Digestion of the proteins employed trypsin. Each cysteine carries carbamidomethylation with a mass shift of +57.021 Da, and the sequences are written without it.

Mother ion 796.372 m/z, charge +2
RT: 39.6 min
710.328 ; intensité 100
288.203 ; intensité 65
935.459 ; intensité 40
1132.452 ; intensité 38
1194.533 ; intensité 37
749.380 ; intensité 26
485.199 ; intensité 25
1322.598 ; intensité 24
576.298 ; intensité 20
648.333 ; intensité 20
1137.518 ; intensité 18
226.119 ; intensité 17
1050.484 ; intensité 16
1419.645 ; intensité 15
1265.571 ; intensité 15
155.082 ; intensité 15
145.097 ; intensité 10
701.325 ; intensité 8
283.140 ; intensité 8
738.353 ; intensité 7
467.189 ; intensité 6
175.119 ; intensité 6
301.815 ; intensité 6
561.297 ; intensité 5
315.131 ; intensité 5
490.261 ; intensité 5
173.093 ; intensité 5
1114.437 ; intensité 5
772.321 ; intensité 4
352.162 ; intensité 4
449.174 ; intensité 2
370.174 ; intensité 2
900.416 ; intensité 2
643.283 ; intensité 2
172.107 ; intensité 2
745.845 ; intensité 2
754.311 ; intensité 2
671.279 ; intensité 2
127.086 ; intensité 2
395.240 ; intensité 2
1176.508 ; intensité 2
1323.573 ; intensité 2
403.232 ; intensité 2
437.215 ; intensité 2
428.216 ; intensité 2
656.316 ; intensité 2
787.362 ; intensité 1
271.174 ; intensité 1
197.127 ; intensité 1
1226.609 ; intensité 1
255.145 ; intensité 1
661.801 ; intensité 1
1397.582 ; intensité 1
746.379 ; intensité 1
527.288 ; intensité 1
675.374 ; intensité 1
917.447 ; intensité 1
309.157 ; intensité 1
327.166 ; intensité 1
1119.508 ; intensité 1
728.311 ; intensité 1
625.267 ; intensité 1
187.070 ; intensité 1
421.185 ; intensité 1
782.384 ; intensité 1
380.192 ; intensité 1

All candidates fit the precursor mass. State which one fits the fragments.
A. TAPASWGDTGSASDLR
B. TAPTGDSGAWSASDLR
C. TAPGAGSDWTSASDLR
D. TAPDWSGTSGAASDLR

Selected: C, TAPGAGSDWTSASDLR. How many b and y ions does each candidate match? 13 for A, 13 for B, 19 for C and 11 for D.

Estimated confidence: 0.99
Peak labels: 145.097 = a2, 155.082 = b2-H2O, 173.093 = b2, 175.119 = y1, 226.119 = internal-APG, 271.174 = y2-NH3, 283.140 = internal-PGAG, 288.203 = y2, 309.157 = b4-H2O, 327.166 = b4, 370.174 = internal-PGAGS, 380.192 = b5-H2O, 403.232 = y3, 437.215 = b6-H2O, 485.199 = internal-PGAGSD, 490.261 = y4, 561.297 = y5, 648.333 = y6, 661.801 = y13++, 701.325 = y14-H2O++, 710.328 = y14++, 745.845 = y15++, 749.380 = y7, 787.362 = precursor-H2O++, 917.447 = y8-H2O, 935.459 = y8, 1050.484 = y9, 1119.508 = y10-H2O, 1137.518 = y10, 1194.533 = y11, 1265.571 = y12, 1322.598 = y13, 1419.645 = y14